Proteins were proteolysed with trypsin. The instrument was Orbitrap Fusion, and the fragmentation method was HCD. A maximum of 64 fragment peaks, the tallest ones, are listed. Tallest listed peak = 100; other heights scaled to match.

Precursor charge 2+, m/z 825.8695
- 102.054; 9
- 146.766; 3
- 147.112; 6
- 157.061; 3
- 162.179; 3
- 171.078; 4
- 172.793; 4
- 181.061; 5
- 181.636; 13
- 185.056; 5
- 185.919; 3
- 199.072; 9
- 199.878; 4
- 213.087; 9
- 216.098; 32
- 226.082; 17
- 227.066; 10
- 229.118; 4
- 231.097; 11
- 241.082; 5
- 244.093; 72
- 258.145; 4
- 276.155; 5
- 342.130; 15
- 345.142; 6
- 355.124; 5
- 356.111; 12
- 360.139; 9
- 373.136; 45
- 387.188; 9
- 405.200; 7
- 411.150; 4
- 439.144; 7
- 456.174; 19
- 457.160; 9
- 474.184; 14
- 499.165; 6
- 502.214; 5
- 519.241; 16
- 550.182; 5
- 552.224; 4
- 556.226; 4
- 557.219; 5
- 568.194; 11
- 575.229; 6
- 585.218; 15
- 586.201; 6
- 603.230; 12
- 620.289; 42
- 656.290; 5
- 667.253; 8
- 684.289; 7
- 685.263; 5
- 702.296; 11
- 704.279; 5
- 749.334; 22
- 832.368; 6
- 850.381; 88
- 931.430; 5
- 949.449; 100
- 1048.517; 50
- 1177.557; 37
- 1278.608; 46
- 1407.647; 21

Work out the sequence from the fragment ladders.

A neutral mass of 1649.724 Da follows from the precursor at m/z 825.8695 with charge 2+.

Starting from water plus a proton (19.018), the y series reads from the C-terminus:
y1 147.112: +128.094 = K
y2 276.155: +129.043 = E
y3 405.200: +129.045 = E
y4 519.241: +114.041 = N
y5 620.289: +101.048 = T
y6 749.334: +129.045 = E
y7 850.381: +101.047 = T
y8 949.449: +99.068 = V
y9 1048.517: +99.068 = V
y10 1177.557: +129.040 = E
y11 1278.608: +101.051 = T
y12 1407.647: +129.039 = E
From the last y ion up to MH+: 243.08 = a mass that would fit D + Q, or E + N, or G + W

b series read N-terminus first; origin at a proton (1.007):
b2 244.093: +243.086 = a mass that would fit D + Q, or E + N, or G + W
b3 373.136: +129.043 = E
b4 474.184: +101.048 = T
b5 603.230: +129.046 = E
b6 702.296: +99.066 = V

Result: [gap 243.086]ETEVVTETNEEK, incomplete where a mass is shown.

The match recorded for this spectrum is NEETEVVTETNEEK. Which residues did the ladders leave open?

243.086 Da is NE, whose residues add up to 243.086.
Peptide mass: 1649.727 Da (calculated).

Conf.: 99%
Fragment assignments: imm. E 102.054, y1 147.112, internal ET-H2O 213.087, a2 216.098, b2-H2O 226.082, b2-NH3 227.066, internal EV 229.118, internal ET 231.097, b2 244.093, y2-H2O 258.145, y2 276.155, internal EET-H2O 342.130, a3 345.142, b3-H2O 355.124, b3-NH3 356.111, internal EET 360.139, b3 373.136, y3-H2O 387.188, y3 405.200, b4-H2O 456.174, b4-NH3 457.160, b4 474.184, y4-NH3 502.214, y4 519.241, a5 575.229, b5-H2O 585.218, b5-NH3 586.201, b5 603.230, y5 620.289, b6-H2O 684.289, b6-NH3 685.263, b6 702.296, y6 749.334, y7-H2O 832.368, y7 850.381, y8-H2O 931.430, y8 949.449, y9 1048.517, y10 1177.557, y11 1278.608, y12 1407.647